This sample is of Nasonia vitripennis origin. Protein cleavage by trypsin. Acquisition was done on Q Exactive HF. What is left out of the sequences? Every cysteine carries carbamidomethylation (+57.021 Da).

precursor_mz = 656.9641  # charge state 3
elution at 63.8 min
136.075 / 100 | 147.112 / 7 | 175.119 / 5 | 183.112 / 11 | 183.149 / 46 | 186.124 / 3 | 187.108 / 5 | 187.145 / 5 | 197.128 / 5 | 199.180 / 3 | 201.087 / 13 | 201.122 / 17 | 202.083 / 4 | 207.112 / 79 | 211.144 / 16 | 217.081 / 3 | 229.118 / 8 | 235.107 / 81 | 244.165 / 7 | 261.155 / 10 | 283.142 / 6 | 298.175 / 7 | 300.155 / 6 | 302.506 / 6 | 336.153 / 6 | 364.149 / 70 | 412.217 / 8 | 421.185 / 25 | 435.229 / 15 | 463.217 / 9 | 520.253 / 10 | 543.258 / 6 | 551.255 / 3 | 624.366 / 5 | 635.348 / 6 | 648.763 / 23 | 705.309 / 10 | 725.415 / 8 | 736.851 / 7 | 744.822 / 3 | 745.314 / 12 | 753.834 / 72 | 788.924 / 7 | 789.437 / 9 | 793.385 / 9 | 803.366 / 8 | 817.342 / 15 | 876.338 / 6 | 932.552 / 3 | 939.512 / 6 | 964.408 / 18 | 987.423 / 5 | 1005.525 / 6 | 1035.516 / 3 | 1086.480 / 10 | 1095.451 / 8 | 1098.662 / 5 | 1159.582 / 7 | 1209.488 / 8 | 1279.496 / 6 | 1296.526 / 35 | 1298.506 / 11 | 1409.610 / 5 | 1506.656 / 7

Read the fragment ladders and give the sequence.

The 3+ precursor ion, m/z 656.9641, has neutral mass 1967.870 Da.

y ladder as read from the C-terminus, with water plus a proton (19.018) as the base:
y1 147.112: +128.094 = K
y2 261.155: +114.043 = N
y3 421.185: +160.030 = C(+57.02)
y4 520.253: +99.068 = V
y6 817.342: +297.089 = a gap that fits C(+57.02) + H (order open)
y7 964.408: +147.066 = F
y8 1095.451: +131.043 = M
y9 1209.488: +114.037 = N
y10 1296.526: +87.038 = S
y11 1409.610: +113.084 = L/I
y12 1506.656: +97.046 = P
From the last y ion to the whole peptide (MH+): 462.22 = residues not identified by this step

b series, reading in from the N-terminus, initial value a proton (1.007):
b2 235.107: +234.100 = a gap that fits A + Y, or F + S, or H + P (order open)
b3 364.149: +129.042 = E
b4 463.217: +99.068 = V

From these steps alone: (234.100 Da)EVPLSNMF(297.089 Da)VCNK. Read L as L or I.

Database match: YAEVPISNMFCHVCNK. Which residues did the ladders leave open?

Gap 234.100 -> YA (234.100)
Gap 297.089 -> C[+57.0215]H (297.090)
The whole peptide comes to 1967.869 Da, against 1967.870 measured.

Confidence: 99%
Marked peaks: 147.11 = y_1 +K | 261.16 = y_2 +N | 421.19 = y_3 +C | 520.25 = y_4 +V | 817.34 = y_6 +CH | 964.41 = y_7 +F | 1095.45 = y_8 +M | 1209.49 = y_9 +N | 1296.53 = y_10 +S | 648.76 = y_10(2+) | 1409.61 = y_11 +I | 705.31 = y_11(2+) | 1506.66 = y_12 +P | 753.83 = y_12(2+) | 803.37 = y_13(2+) +V | 235.11 = b_2 +YA | 364.15 = b_3 +E | 463.22 = b_4 +V | 1279.50 = y_10-17 | 744.82 = y_12-18(2+) | 745.31 = y_12-17(2+) | 207.11 = a_2 | 336.15 = a_3 | 183.11 = internal-IS-18 | 183.15 = internal-PI-28 | 197.13 = internal-VP | 201.09 = internal-AE | 201.12 = internal-IS | 202.08 = internal-SN | 211.14 = internal-PI | 229.12 = internal-EV | 298.18 = internal-PIS | 300.16 = internal-AEV | 412.22 = internal-PISN | 543.26 = internal-PISNM | 136.08 = immonium Y